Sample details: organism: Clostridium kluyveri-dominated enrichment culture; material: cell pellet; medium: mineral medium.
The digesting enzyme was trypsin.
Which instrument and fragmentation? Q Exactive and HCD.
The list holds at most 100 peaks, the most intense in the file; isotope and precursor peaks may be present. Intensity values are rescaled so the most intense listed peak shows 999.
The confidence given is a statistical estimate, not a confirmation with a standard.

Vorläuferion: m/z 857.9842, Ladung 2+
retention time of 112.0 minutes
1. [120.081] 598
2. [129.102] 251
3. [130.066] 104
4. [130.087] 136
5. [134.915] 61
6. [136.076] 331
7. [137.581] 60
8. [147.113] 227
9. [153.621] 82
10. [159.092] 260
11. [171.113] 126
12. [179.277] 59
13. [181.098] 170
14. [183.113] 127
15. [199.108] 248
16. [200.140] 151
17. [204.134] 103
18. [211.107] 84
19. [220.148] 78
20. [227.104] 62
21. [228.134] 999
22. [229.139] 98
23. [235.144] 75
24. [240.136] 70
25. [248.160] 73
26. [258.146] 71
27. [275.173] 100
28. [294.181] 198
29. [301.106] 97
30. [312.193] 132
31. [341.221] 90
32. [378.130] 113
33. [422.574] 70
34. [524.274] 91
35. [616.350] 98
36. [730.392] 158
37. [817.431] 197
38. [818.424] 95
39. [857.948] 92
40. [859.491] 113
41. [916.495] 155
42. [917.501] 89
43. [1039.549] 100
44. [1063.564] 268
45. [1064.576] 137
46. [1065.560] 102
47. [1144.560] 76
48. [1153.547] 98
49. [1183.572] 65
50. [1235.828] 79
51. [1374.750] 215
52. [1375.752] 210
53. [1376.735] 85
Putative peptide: LNIPTIFVSGGPMLAGK
Posterior probability: 99%
Modified residues: none
Molecular formula: C79H131N19O21S
Monoisotopic mass: 1713.9488 Da
Error: +3.0 ppm
Explained intensity: 66%
Bonds covered: 10 of 16
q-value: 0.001
Observed mass: 1713.954 Da
Peak annotations: immonium F 120.081, y(1)-H2O+ 129.102, y(1)-NH3+ 130.087, y(1)+ 147.113, internal-PT-CO 171.113, internal-PT-H2O 181.098, internal-PT 199.108, a(2)+ 200.140, y(2)+ 204.134, b(2)-NH3+ 211.107, b(2)+ 228.134, b(2)+ isotope 229.139, y(3)-NH3+ 258.146, y(3)+ 275.173, internal-IPT-H2O 294.181, internal-IPT 312.193, b(3)+ 341.221, y(6)+ 616.350, y(8)+ 730.392, y(9)+ 817.431, y(10)+ 916.495, y(10)+ isotope 917.501, y(11)+ 1063.564, y(11)+ isotope 1064.576, y(14)+ 1374.750, y(14)+ isotope 1375.752